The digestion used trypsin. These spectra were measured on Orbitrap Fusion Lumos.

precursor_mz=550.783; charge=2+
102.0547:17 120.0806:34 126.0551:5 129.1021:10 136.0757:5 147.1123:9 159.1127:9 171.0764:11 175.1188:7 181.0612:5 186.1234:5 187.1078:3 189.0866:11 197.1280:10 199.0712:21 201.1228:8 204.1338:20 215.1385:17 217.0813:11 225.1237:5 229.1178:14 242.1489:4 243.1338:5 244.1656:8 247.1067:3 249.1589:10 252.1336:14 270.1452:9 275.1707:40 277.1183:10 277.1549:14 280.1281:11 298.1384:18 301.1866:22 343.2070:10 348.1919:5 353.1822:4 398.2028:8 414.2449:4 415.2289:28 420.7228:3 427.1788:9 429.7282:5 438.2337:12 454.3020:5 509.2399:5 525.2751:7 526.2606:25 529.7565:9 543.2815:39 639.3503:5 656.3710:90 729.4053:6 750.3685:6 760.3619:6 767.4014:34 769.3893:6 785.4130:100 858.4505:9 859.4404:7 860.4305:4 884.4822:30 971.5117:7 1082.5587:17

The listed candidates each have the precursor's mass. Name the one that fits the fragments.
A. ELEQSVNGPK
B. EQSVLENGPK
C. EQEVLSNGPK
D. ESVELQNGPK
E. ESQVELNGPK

It's D: ESVELQNGPK.

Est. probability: 0.99
Labelled peaks:
a1 102.0547
y1-H2O 129.1021
y1 147.1123
SV-CO internal 159.1127
SV internal 187.1078
a2 189.0866
b2-H2O 199.0712
VE-CO internal 201.1228
EL-CO internal 215.1385
b2 217.0813
EL-H2O internal 225.1237
VE internal 229.1178
LQ internal 242.1489
EL internal 243.1338
y2 244.1656
b3-H2O 298.1384
y3 301.1866
y4-NH3 398.2028
y4 415.2289
b4-H2O 427.1788
y5-NH3 526.2606
y5 543.2815
y6-NH3 639.3503
y6 656.3710
y7-H2O 767.4014
y7 785.4130
y8 884.4822
y9 971.5117